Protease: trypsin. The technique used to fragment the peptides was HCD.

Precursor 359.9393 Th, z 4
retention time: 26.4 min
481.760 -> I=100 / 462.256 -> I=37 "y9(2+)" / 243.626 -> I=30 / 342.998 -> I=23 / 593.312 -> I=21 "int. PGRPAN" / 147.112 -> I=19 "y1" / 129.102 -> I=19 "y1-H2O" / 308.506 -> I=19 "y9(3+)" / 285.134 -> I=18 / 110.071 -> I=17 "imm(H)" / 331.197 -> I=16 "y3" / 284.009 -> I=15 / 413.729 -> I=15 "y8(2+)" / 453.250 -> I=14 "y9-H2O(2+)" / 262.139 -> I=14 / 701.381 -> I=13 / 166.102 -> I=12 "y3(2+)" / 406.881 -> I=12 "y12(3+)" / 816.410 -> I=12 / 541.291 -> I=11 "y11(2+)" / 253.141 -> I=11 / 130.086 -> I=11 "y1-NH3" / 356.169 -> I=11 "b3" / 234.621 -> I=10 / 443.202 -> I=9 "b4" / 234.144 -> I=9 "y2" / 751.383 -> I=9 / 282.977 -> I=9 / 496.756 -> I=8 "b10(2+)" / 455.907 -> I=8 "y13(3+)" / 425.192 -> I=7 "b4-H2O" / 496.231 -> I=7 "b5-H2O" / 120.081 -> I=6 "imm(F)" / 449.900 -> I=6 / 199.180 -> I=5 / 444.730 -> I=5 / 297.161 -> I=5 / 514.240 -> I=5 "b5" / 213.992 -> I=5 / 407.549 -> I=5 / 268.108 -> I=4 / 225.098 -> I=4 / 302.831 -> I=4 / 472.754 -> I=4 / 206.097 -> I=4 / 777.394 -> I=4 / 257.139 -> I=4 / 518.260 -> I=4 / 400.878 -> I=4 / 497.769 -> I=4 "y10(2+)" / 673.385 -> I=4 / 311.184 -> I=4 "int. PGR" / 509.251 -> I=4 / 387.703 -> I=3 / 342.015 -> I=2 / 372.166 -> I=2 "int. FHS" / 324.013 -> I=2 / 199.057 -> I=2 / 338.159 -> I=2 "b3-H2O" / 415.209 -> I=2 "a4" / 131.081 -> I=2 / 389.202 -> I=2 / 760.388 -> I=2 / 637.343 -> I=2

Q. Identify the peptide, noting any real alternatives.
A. {"AFHSAPGRPANPSK": "very high"}

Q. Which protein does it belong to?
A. Oxysterol-binding protein 2 (OSBP2, Q969R2), residues 416 to 429.

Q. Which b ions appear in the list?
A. b3, b4, b5 and b10.

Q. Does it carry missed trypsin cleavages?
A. None present.